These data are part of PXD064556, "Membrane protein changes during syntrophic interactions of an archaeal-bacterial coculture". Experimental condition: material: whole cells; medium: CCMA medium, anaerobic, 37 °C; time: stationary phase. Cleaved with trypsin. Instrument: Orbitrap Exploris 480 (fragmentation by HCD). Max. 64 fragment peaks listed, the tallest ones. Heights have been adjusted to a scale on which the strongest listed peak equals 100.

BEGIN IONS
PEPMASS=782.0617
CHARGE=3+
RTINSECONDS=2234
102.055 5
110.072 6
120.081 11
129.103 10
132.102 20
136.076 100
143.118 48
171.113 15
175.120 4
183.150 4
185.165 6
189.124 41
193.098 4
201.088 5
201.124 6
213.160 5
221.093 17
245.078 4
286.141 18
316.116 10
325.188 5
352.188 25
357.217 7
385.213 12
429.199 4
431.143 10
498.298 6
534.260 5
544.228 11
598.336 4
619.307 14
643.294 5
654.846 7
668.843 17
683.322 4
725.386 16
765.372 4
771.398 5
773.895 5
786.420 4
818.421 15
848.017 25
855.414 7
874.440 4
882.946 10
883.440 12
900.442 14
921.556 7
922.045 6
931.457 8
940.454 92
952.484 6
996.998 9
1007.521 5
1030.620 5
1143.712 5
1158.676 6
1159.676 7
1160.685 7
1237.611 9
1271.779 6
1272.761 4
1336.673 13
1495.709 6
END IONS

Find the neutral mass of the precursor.
That works out to 2343.163 Da: (m/z − 1.00728) × 3.

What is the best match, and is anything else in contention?
GIDVLKEHDTEVLDAEDIYGI
Est. probability: 0.99

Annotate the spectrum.
136.076: Y immonium
940.454: b17++
143.118: a2
189.124: y2
352.188: y3
132.102: y1
286.141: b3
668.843: b12++
221.093: YG internal
725.386: b13++
171.113: b2
818.421: b15++
619.307: b11++
1336.673: b12
385.213: b4
883.440: b16++ isotope
431.143: DAED internal
882.946: b16++
316.116: DAE internal
996.998: b18++
1237.611: b11
931.457: b17-H2O++
357.217: a4
110.072: H immonium
498.298: b5
185.165: VL-CO internal
1007.521: b9
102.055: E immonium
213.160: VL internal
201.088: AE internal
773.895: b14-H2O++
429.199: LDAE internal
245.078: ED internal
193.098: YG-CO internal

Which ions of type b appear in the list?
b2, b3, b4, b5, b9, b11, b12, b13, b15, b16, b17 and b18.